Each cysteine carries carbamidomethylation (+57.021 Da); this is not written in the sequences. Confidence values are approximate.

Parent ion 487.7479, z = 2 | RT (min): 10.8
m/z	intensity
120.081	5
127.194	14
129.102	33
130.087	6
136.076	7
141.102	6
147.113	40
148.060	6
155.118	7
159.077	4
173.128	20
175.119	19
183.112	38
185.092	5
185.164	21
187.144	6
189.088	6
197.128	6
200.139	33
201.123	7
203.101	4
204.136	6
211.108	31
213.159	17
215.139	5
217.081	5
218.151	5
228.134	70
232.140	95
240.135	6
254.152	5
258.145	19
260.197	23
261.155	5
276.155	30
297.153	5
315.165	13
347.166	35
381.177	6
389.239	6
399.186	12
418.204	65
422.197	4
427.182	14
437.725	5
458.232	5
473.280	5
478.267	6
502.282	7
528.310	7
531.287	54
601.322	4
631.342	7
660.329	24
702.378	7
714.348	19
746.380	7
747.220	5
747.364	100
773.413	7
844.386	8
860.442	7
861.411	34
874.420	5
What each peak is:
175.119 y1
232.140 y2
347.166 y3
418.204 y4
531.287 y5
660.329 y6
747.364 y7
861.411 y8
228.134 b2
315.165 b3
844.386 y8-NH3
422.197 y8-H2O^2+
211.108 b2-NH3
297.153 b3-H2O
427.182 b4-NH3
200.139 a2
189.088 int(SE-CO)
217.081 int(SE)
What it could be:
1. LNSELAN[Deamidated]GR	50%
2. LNSEIAN[Deamidated]GR	50%
I/L variants: identical fragment masses.

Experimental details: Protein cleavage by trypsin. Fragmentation by HCD.